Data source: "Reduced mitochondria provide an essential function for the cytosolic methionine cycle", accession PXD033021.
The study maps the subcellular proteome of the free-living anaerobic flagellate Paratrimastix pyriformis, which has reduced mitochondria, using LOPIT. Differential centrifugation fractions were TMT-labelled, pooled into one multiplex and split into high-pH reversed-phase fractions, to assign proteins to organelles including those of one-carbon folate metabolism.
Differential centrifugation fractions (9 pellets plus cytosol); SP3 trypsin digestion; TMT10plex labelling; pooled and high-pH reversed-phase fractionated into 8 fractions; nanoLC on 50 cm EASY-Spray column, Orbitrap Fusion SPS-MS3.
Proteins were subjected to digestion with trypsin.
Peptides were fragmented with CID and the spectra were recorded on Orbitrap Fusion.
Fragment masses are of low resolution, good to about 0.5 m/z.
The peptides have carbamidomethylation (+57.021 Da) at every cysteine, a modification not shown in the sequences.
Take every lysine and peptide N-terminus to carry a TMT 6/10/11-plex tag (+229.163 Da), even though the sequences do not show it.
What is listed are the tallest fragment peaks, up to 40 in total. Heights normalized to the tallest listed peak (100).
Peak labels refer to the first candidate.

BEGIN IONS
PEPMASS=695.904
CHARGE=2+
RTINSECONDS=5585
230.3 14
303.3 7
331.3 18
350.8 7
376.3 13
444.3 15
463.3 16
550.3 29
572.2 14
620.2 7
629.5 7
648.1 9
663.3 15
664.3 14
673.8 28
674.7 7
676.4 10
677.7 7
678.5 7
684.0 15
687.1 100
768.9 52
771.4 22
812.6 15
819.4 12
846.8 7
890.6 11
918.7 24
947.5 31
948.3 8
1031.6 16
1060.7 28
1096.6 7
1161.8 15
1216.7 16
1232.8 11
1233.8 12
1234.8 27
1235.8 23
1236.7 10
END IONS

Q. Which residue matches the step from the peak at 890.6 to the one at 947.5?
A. The interval measures 56.9 and matches glycine (G), residue mass 57.0.

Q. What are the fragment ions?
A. 620.2: y5+ | 819.4: y7+ | 890.6: y8+ | 947.5: y9+ | 1060.7: y10+ | 331.3: b1+ | 444.3: b2+ | 572.2: b4+ | 771.4: b6+ | 918.7: b7+ | 1031.6: b8+ | 1216.7: b10+ | 303.3: a1+ | 687.1: precursor-H2O++ | 948.3: y9+ M+1

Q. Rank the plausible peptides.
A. TLGAQAFLANR (confidence 99%)

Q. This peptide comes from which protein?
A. Uncharacterized protein (PAPYR_2587, A0ABQ8USS2), residues 66 to 76.